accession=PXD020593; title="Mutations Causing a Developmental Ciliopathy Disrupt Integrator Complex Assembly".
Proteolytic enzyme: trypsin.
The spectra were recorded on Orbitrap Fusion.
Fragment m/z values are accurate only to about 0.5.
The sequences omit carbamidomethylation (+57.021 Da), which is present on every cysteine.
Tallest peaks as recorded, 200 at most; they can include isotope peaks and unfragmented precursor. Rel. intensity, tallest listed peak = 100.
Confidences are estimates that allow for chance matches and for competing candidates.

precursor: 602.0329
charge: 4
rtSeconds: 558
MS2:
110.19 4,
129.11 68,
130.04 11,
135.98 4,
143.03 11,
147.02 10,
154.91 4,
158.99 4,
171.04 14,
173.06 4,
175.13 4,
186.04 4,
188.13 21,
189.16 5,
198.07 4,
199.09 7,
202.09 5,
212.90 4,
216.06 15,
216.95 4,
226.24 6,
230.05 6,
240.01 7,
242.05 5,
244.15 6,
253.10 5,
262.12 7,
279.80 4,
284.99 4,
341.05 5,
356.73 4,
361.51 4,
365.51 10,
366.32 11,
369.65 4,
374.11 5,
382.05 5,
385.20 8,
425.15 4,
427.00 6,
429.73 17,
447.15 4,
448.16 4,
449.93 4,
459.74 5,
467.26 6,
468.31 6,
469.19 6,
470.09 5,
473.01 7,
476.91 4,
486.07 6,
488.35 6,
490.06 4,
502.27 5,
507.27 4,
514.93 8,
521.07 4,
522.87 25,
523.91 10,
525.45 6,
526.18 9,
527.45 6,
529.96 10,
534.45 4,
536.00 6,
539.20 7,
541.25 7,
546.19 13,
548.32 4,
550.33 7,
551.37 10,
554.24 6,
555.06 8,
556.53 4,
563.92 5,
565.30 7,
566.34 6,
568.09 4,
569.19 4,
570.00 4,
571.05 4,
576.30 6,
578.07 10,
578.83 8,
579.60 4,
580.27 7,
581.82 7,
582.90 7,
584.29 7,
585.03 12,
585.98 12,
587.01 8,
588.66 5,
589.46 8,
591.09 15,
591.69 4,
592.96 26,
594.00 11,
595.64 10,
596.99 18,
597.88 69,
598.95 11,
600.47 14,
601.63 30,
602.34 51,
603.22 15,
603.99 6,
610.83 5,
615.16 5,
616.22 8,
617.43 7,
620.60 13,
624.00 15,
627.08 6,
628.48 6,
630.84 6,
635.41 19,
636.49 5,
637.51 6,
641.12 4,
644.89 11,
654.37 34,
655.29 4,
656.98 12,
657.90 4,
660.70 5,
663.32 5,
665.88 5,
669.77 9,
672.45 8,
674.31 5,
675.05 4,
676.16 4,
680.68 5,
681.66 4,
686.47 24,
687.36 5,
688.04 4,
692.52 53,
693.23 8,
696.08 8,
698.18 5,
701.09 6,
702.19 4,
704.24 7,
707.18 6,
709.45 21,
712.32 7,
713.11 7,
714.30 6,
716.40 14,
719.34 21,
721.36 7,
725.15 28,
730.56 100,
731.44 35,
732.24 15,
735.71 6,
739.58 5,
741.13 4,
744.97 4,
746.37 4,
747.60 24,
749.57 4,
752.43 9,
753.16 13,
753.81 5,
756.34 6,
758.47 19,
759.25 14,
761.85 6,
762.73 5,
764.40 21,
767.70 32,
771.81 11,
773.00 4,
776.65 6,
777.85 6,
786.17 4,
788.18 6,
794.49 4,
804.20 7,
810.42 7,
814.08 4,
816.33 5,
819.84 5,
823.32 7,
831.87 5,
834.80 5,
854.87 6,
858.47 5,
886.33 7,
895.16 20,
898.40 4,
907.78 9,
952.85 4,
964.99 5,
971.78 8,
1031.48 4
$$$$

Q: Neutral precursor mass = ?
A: 2404.102 Da, the result of (m/z minus 1.00728) times 4.

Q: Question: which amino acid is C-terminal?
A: The residue is lysine (K).

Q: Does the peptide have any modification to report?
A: No.

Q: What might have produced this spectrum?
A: NTDNGDGSKVEEDGEKPSVGKDK
Confidence: 99%
Competing matches: n/a

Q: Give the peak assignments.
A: y1-H2O at 129.11; y1 at 147.02; a2 at 188.13; b2 at 216.06; y2 at 262.12; b5 at 502.27; y10++ at 522.87; y5 at 546.19; precursor-H2O++++ at 597.88; b12++ at 624.00; y12++ at 644.89; y19+++ at 654.37; b7 at 674.31; y20+++ at 692.52; y13++ at 709.45; y7 at 730.56; y7 13C at 731.44; y8 at 858.47; y17++ at 895.16